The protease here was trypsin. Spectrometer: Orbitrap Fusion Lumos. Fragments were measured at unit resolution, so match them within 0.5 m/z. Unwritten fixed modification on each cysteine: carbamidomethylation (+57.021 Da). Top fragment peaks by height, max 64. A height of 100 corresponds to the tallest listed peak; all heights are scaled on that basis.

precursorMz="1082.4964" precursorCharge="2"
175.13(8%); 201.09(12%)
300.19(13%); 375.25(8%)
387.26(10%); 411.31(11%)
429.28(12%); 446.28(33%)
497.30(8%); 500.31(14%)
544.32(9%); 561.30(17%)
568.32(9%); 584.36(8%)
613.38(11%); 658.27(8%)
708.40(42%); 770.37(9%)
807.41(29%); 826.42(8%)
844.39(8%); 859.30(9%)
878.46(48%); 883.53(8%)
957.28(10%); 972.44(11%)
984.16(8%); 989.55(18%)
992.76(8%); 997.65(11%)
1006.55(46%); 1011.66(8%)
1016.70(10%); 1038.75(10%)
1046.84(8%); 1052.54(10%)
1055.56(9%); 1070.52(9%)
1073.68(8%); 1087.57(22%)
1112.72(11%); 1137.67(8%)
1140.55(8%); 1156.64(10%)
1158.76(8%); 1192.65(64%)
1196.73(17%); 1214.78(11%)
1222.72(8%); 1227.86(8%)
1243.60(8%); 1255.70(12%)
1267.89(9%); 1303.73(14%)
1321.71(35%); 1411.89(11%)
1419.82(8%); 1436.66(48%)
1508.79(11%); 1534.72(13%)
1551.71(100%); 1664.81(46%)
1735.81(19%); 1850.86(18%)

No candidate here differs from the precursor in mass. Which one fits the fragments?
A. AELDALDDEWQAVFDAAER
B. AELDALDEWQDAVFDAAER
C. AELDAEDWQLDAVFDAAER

A

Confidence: 0.99
Ion assignments:
175.13: y1
375.25: y3
446.28: y4
561.30: y5
708.40: y6
807.41: y7
878.46: y8
1006.55: y9
1192.65: y10
1321.71: y11
1436.66: y12
1551.71: y13
1664.81: y14
1735.81: y15
1850.86: y16
201.09: b2
429.28: b4
500.31: b5
613.38: b6
972.44: b9
544.32: y5-NH3
989.55: y9-NH3
1303.73: y11-H2O
1534.72: y13-NH3
411.31: b4-H2O
826.42: b8-NH3
1140.55: b10-H2O
1073.68: precursor-H2O++